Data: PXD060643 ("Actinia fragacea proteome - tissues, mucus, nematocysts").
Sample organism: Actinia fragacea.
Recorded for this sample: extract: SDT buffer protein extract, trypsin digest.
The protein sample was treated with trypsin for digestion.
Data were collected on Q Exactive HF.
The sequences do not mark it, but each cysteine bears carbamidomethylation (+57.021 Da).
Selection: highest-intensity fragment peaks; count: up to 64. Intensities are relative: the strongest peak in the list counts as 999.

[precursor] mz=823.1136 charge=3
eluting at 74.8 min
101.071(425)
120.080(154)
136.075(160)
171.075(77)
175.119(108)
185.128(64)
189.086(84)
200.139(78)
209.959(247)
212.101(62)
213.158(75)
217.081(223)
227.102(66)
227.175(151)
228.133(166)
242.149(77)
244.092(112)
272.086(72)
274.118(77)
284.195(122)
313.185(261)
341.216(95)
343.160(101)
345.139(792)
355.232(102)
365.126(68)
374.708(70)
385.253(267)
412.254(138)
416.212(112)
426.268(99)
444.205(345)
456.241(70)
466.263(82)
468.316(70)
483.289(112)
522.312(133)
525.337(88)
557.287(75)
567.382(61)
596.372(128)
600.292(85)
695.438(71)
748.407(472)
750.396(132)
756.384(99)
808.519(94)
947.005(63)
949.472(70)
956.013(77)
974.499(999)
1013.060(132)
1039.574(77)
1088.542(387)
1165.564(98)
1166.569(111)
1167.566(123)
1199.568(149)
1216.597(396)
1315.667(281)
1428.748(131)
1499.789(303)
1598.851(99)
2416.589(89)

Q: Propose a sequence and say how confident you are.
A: TDQVIQALVALVQNPEPEHPLR
Certainty: confident
Competing matches: none in contention

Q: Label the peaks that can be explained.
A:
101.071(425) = Q immonium
120.080(154) = none
136.075(160) = none
171.075(77) = none
175.119(108) = y1+
185.128(64) = int AL
189.086(84) = a2+
200.139(78) = int QV-CO
209.959(247) = none
212.101(62) = int NP
213.158(75) = int VI
217.081(223) = b2+
227.102(66) = int PE
227.175(151) = none
228.133(166) = int QV
242.149(77) = int IQ
244.092(112) = int DQ
272.086(72) = none
274.118(77) = none
284.195(122) = int ALV
313.185(261) = int IQA
341.216(95) = int QVI
343.160(101) = int DQV
345.139(792) = b3+
355.232(102) = int ALVA
365.126(68) = none
374.708(70) = y6++
385.253(267) = y3+
412.254(138) = int VIQA
416.212(112) = a4+
426.268(99) = int IQAL
444.205(345) = b4+
456.241(70) = int DQVI
466.263(82) = none
468.316(70) = none
483.289(112) = none
522.312(133) = y4+
525.337(88) = none
557.287(75) = b5+
567.382(61) = none
596.372(128) = none
600.292(85) = y10-NH3++
695.438(71) = none
748.407(472) = y6+
750.396(132) = y13++
756.384(99) = b7+
808.519(94) = none
947.005(63) = y17-H2O++
949.472(70) = none
956.013(77) = y17++
974.499(999) = y8+
1013.060(132) = none
1039.574(77) = b10+
1088.542(387) = y9+
1165.564(98) = none
1166.569(111) = none
1167.566(123) = none
1199.568(149) = y10-NH3+
1216.597(396) = y10+
1315.667(281) = y11+
1428.748(131) = y12+
1499.789(303) = y13+
1598.851(99) = y14+
2416.589(89) = none